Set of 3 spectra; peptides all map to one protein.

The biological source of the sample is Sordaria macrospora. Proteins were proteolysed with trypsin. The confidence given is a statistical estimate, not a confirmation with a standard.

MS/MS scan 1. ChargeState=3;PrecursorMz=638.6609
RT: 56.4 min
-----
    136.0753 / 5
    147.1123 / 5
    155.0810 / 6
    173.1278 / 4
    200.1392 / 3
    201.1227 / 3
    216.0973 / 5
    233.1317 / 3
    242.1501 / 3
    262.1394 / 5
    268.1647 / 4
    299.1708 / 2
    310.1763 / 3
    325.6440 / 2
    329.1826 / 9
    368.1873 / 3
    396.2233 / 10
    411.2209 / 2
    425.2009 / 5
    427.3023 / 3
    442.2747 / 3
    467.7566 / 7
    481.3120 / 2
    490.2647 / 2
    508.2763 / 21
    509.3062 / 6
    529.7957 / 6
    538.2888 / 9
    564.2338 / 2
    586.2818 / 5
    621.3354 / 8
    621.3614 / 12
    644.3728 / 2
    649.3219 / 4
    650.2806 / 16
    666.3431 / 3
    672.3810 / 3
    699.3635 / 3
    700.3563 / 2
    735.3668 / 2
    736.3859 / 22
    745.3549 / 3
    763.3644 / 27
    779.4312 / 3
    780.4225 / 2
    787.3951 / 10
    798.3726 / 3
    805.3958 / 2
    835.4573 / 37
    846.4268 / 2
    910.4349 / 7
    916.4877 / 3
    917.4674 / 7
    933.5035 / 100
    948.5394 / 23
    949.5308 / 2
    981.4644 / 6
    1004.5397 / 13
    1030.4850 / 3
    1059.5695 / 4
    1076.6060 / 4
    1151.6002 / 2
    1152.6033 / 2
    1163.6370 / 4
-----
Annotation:
| m/z | ion |
|---|---|
| 147.1123 | y1 |
| 262.1394 | y2 |
| 425.2009 | y3 |
| 538.2888 | y4 |
| 666.3431 | y5 |
| 779.4312 | y6 |
| 933.5035 | y8 |
| 1004.5397 | y9 |
| 1151.6002 | y10 |
| 200.1392 | b2 |
| 650.2806 | b6 |
| 325.6440 | b6^2+ |
| 763.3644 | b7 |
| 910.4349 | b8 |
| 981.4644 | b9 |
| 649.3219 | y5-NH3 |
| 916.4877 | y8-NH3 |
| 586.2818 | b6-CH4SO |
| 699.3635 | b7-CH4SO |
| 745.3549 | b7-H2O |
| 917.4674 | b9-CH4SO |
| 736.3859 | b14-H2O^2+ |
| 735.3668 | a7 |
| 155.0810 | internal PG |
| 242.1501 | internal LQ |
| 268.1647 | internal PGL |
| 299.1708 | internal GLQ |
| 396.2233 | internal PGLQ |
| 509.3062 | internal PGLQL |
| 136.0753 | immonium Y |
| 1152.6033 | y10 M+1 |
Rank 1: AKDTSM[Oxidation]IFAPGLQLYDK, 0.99
Likely also present: LSQLVDLPTYK/2 at m/z 638.86, with b2 201.1227, y2 310.1763, b3 329.1826, y3 411.2209, y4 508.2763, y5 621.3614, y7 835.4573, y8 948.5394, y10 1163.6370

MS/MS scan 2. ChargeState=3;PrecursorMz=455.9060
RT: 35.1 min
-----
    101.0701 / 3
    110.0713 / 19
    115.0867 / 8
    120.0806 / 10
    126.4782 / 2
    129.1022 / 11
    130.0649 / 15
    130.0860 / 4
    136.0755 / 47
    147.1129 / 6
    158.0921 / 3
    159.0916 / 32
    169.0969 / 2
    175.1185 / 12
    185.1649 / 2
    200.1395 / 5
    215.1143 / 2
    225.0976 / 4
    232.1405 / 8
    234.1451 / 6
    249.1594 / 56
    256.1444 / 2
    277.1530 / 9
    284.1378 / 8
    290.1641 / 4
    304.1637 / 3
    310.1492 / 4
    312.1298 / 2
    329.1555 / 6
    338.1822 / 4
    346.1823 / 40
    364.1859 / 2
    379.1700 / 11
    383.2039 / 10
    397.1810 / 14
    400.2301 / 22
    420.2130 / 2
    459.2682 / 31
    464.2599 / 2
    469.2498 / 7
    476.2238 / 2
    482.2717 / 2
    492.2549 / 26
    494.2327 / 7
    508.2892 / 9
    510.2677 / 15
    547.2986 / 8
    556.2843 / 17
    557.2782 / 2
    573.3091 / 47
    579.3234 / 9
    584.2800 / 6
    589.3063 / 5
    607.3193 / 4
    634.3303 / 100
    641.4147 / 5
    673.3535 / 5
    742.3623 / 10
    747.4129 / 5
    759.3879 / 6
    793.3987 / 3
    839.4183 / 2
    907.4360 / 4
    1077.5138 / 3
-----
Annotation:
| m/z | ion |
|---|---|
| 175.1185 | y1 |
| 232.1405 | y2 |
| 346.1823 | y3 |
| 459.2682 | y4 |
| 573.3091 | y5 |
| 759.3879 | y6 |
| 310.1492 | b3 |
| 397.1810 | b4 |
| 510.2677 | b5 |
| 607.3193 | b6 |
| 304.1637 | b6^2+ |
| 793.3987 | b7 |
| 907.4360 | b8 |
| 158.0921 | y1-NH3 |
| 215.1143 | y2-NH3 |
| 329.1555 | y3-NH3 |
| 556.2843 | y5-NH3 |
| 742.3623 | y6-NH3 |
| 839.4183 | y7-NH3 |
| 420.2130 | y7-NH3^2+ |
| 379.1700 | b4-H2O |
| 492.2549 | b5-H2O |
| 589.3063 | b6-H2O |
| 482.2717 | a5 |
| 579.3234 | a6 |
| 225.0976 | internal HS |
| 256.1444 | internal PW-CO |
| 284.1378 | internal PW |
| 338.1822 | internal HSL |
| 110.0713 | immonium H |
| 159.0916 | immonium W |
Rank 1: ATHSLPWNINGR, 0.99
Likely also present: YISFPAGR/2 at m/z 455.74, with b2 277.1530, b3 364.1859, y4 400.2301, y5 547.2986, y6 634.3303, y7 747.4129

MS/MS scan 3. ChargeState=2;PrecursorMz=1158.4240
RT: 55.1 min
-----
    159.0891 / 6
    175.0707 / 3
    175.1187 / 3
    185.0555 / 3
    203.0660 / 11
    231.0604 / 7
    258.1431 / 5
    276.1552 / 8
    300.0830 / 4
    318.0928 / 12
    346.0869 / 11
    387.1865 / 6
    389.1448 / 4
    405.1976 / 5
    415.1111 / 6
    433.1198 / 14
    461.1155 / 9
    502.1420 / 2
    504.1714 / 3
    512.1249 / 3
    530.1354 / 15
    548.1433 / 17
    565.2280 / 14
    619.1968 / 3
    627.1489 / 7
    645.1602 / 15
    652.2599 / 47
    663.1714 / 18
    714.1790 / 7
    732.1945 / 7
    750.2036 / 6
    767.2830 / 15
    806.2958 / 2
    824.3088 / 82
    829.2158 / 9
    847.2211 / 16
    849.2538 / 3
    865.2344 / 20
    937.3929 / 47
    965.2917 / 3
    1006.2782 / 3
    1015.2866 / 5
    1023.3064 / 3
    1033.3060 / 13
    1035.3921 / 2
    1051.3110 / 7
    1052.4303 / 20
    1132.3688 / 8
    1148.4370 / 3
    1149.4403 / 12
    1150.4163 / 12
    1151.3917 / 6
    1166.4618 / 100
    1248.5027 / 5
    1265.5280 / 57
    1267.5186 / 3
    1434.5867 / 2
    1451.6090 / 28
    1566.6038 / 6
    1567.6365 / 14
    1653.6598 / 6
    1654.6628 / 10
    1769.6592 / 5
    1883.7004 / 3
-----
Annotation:
| m/z | ion |
|---|---|
| 276.1552 | y2 |
| 405.1976 | y3 |
| 565.2280 | y4 |
| 652.2599 | y5 |
| 767.2830 | y6 |
| 824.3088 | y7 |
| 937.3929 | y8 |
| 1166.4618 | y10 |
| 1265.5280 | y11 |
| 1451.6090 | y12 |
| 1653.6598 | y14 |
| 203.0660 | b2 |
| 318.0928 | b3 |
| 433.1198 | b4 |
| 548.1433 | b5 |
| 663.1714 | b6 |
| 750.2036 | b7 |
| 865.2344 | b8 |
| 1051.3110 | b9 |
| 258.1431 | y2-H2O |
| 387.1865 | y3-H2O |
| 806.2958 | y7-H2O |
| 1035.3921 | y9-NH3 |
| 1149.4403 | y10-NH3 |
| 1248.5027 | y11-NH3 |
| 1434.5867 | y12-NH3 |
| 185.0555 | b2-H2O |
| 300.0830 | b3-H2O |
| 415.1111 | b4-H2O |
| 530.1354 | b5-H2O |
| 645.1602 | b6-H2O |
| 732.1945 | b7-H2O |
| 847.2211 | b8-H2O |
| 1033.3060 | b9-H2O |
| 1132.3688 | b10-H2O |
| 175.0707 | a2 |
| 231.0604 | internal DD |
| 346.0869 | internal DDD |
| 389.1448 | internal SDW |
| 461.1155 | internal DDDD |
| 504.1714 | internal DSDW |
| 159.0891 | immonium W |
| 1654.6628 | y14 M+1 |
Rank 1: SDDDDDSDWVNDLGDSC[Carbamidomethyl]EEK, 0.99

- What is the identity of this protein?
  Peptidase S8/S53 domain-containing protein (SMACR_00009, A0A8S8ZDY1).

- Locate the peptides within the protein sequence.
  SDDDDDSDWVNDLGDSCEEK (538-557), ATHSLPWNINGR (886-897), AKDTSMIFAPGLQLYDK (898-914).

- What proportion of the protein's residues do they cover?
  49/1256 residues (4%).